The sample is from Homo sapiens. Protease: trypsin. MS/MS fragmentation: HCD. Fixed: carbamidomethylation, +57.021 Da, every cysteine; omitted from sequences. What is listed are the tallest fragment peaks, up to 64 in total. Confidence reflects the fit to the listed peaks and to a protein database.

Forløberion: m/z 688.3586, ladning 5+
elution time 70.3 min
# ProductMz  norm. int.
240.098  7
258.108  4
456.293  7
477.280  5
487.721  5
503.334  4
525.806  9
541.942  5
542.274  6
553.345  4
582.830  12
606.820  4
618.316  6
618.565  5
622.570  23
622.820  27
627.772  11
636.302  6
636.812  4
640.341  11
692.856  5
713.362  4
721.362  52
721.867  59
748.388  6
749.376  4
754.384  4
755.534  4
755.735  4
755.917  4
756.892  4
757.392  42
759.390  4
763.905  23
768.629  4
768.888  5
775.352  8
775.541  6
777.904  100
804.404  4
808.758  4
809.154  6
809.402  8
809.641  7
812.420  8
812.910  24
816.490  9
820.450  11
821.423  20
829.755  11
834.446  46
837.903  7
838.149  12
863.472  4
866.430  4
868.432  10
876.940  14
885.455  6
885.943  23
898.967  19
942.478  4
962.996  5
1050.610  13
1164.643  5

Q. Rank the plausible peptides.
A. [+43.0058]-SRLNQSQREELGLIEQAYDNPHEALSRIK (99%)

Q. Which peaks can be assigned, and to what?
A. 503.334 (y4) | 816.490 (y7) | 477.280 (y8^2+) | 1050.610 (y9) | 525.806 (y9^2+) | 1164.643 (y10) | 582.830 (y10^2+) | 640.341 (y11^2+) | 721.867 (y12^2+) | 757.392 (y13^2+) | 821.423 (y14^2+) | 885.943 (y15^2+) | 942.478 (y16^2+) | 636.302 (b10^2+) | 692.856 (b11^2+) | 721.362 (b12^2+) | 777.904 (b13^2+) | 834.446 (b14^2+) | 898.967 (b15^2+) | 962.996 (b16^2+) | 713.362 (y12-NH3^2+) | 748.388 (y13-H2O^2+) | 812.420 (y14-H2O^2+) | 812.910 (y14-NH3^2+) | 876.940 (y15-H2O^2+) | 768.888 (b13-H2O^2+) | 240.098 (int. EQ-H2O) | 258.108 (int. EQ)